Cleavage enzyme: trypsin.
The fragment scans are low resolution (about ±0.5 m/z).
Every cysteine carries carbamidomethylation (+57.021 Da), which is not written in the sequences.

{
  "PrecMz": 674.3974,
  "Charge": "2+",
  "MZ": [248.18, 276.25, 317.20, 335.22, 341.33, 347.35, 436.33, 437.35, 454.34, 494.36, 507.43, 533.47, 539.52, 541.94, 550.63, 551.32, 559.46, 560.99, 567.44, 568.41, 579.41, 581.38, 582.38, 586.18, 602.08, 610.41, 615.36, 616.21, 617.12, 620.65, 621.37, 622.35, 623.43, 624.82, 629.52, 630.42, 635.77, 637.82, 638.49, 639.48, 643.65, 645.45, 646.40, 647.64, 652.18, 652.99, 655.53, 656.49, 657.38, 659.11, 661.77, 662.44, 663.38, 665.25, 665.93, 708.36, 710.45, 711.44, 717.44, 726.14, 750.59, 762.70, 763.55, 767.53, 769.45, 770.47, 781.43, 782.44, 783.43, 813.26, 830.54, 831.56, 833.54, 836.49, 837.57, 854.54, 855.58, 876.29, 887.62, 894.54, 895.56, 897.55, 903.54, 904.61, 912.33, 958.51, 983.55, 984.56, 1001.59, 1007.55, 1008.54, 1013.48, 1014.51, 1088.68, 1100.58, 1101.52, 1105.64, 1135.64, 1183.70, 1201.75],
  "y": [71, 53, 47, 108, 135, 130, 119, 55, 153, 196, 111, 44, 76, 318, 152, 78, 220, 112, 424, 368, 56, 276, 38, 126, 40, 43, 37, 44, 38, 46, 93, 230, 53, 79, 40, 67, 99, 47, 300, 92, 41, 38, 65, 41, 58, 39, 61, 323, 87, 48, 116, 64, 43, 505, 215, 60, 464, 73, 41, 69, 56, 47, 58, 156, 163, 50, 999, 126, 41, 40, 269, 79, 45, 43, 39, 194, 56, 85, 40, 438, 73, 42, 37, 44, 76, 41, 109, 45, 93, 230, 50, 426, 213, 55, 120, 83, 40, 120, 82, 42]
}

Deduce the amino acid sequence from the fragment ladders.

The 2+ precursor ion, m/z 674.3974, has neutral mass 1346.780 Da.

y ions read from the C-terminal end; the starting point is water plus a proton (19.018):
y ion 347.35: +328.33 = a gap, not read here
y ion 494.36: +147.01 = F
y ion 581.38: +87.02 = S
y ion 710.45: +129.07 = E
y ion 781.43: +70.98 = A
y ion 894.54: +113.11 = L/I
y ion 1007.55: +113.01 = L/I
y ion 1135.64: +128.09 = K/Q
Spacing between the final y ion and MH+: 212.15 = maybe D + P, or L/I + V; order not shown

b ions in order from the N-terminus, measured from a proton (1.007):
b ion 341.33: +340.32 = a gap, not read here
b ion 454.34: +113.01 = L/I
b ion 567.44: +113.10 = L/I
b ion 638.49: +71.05 = A
b ion 767.53: +129.04 = E
b ion 854.54: +87.01 = S
b ion 1001.59: +147.05 = F
b ion 1088.68: +87.09 = S
b ion 1201.75: +113.07 = L/I
Whole peptide (MH+, less water) minus the last b ion: 128.03 = K/Q

Partial sequence: {212.15}(K/Q)LLAESFSL(K/Q). Read L as L or I.

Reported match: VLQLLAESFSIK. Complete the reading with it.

212.15: VL, 212.152 by calculation
Whole peptide: calculated 1346.781 Da, measured 1346.780.

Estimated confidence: 0.99
Peak assignments: y3 347.35 | y4 494.36 | y5 581.38 | y6 710.45 | y7 781.43 | y8 894.54 | y9 1007.55 | y10 1135.64 | b3 341.33 | b4 454.34 | b5 567.44 | b6 638.49 | b7 767.53 | b8 854.54 | b9 1001.59 | b10 1088.68 | b11 1201.75 | b4-H2O 436.33 | b6-NH3 621.37 | b8-H2O 836.49 | b9-H2O 983.55 | b11-H2O 1183.70 | a5 539.52 | prec-H2O²⁺ 665.25 | y5 iso1 582.38 | b6 iso1 639.48 | y6 iso1 711.44 | y7 iso1 782.44 | b8 iso1 855.58 | y8 iso1 895.56 | y9 iso1 1008.54